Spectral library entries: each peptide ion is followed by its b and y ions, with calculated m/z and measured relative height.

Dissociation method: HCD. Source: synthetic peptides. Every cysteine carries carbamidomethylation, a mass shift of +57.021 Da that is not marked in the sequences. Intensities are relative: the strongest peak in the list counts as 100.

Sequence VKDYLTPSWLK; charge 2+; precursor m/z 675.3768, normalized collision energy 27
147.113,29 [y1]
228.171,33 [b2]
260.197,19 [y2]
343.198,16 [b3]
446.276,8 [y3]
625.843,55 [y10^2+]
630.361,54 [y5]
720.393,13 [b6]
731.409,38 [y6]
844.493,20 [y7]
1007.556,32 [y8]
1090.557,9 [b9]
1122.583,100 [y9]
1203.641,9 [b10]

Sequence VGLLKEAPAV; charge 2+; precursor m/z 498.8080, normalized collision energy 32
118.086,53 [y1]
157.097,20 [b2]
189.123,7 [y2]
270.181,34 [b3]
286.176,49 [y3]
356.224,5 [b7^2+]
357.213,9 [y4]
383.265,10 [b4]
404.750,12 [b8^2+]
420.763,1 [y8^2+]
440.269,2 [b9^2+]
486.256,2 [y5]
511.360,5 [b5]
614.351,33 [y6]
640.403,14 [b6]
711.440,100 [b7]
727.435,32 [y7]
808.493,6 [b8]
840.519,8 [y8]
879.530,43 [b9]
897.540,29 [y9]

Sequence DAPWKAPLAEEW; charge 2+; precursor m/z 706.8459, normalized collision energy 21
187.071,3 [b2]
205.097,23 [y1]
284.124,2 [b3]
334.140,10 [y2]
463.182,4 [y3]
470.203,2 [b4]
475.758,1 [b9^2+]
534.219,3 [y4]
540.280,7 [b10^2+]
598.298,3 [b5]
604.801,16 [b11^2+]
613.814,100 [y10^2+]
647.304,1 [y5]
649.332,1 [y11^2+]
669.336,9 [b6]
744.356,8 [y6]
766.388,1 [b7]
815.393,5 [y7]
879.472,4 [b8]
943.488,3 [y8]
950.509,7 [b9]
1079.552,11 [b10]
1129.568,2 [y9]
1208.595,16 [b11]
1226.620,2 [y10]

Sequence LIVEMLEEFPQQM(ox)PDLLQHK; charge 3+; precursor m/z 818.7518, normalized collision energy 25
147.113,1 [y1]
227.175,62 [b2]
284.172,6 [y2]
326.244,13 [b3]
412.230,4 [y3]
425.743,7 [y7^2+]
455.286,15 [b4]
499.260,4 [y8^2+]
525.314,3 [y4]
563.290,3 [y9^2+]
586.327,15 [b5]
627.319,1 [y10^2+]
638.398,5 [y5]
675.845,59 [y11^2+]
699.411,7 [b6]
749.380,30 [y12^2+]
813.901,19 [y13^2+]
828.454,5 [b7]
850.478,21 [y7]
878.422,47 [y14^2+]
934.964,43 [y15^2+]
957.496,5 [b8]
997.514,7 [y8]
1000.484,43 [y16^2+]
1065.006,52 [y17^2+]
1104.565,6 [b9]
1114.540,100 [y18^2+]
1125.572,4 [y9]
1171.082,3 [y19^2+]
1350.683,18 [y11]
1497.752,3 [y12]

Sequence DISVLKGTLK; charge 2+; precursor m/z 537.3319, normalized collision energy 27
147.113,100 [y1]
229.118,43 [b2]
260.197,25 [y2]
316.150,28 [b3]
418.266,10 [y4]
423.276,67 [y8^2+]
479.818,65 [y9^2+]
546.361,15 [y5]
659.445,96 [y6]
713.419,7 [b7]
758.513,21 [y7]
814.467,10 [b8]
845.545,76 [y8]
927.551,22 [b9]

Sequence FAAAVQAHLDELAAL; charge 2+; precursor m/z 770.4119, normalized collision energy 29
132.102,34 [y1]
203.139,71 [y2]
219.113,59 [b2]
274.176,12 [y3]
290.150,46 [b3]
361.187,30 [b4]
387.260,3 [y4]
441.240,2 [y8^2+]
460.255,16 [b5]
512.764,11 [b10^2+]
577.285,86 [b11^2+]
588.314,6 [b6]
631.330,2 [y6]
633.828,44 [b12^2+]
659.351,4 [b7]
669.346,12 [b13^2+]
704.865,2 [b14^2+]
796.410,11 [b8]
881.473,6 [y8]
909.494,10 [b9]
952.510,4 [y9]
1024.521,16 [b10]
1080.568,7 [y10]
1153.564,100 [b11]
1179.637,10 [y11]
1250.674,6 [y12]
1266.648,51 [b12]
1321.711,8 [y13]
1337.685,49 [b13]
1408.722,11 [b14]

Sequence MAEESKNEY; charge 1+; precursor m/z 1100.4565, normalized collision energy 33
203.085,61 [b2]
332.127,100 [b3]
425.167,12 [y3]
461.170,67 [b4]
548.202,39 [b5]
553.262,68 [y4]
640.294,62 [y5]
676.297,32 [b6]
769.336,9 [y6]
790.340,87 [b7]
898.379,9 [y7]
919.383,83 [b8]
969.416,7 [y8]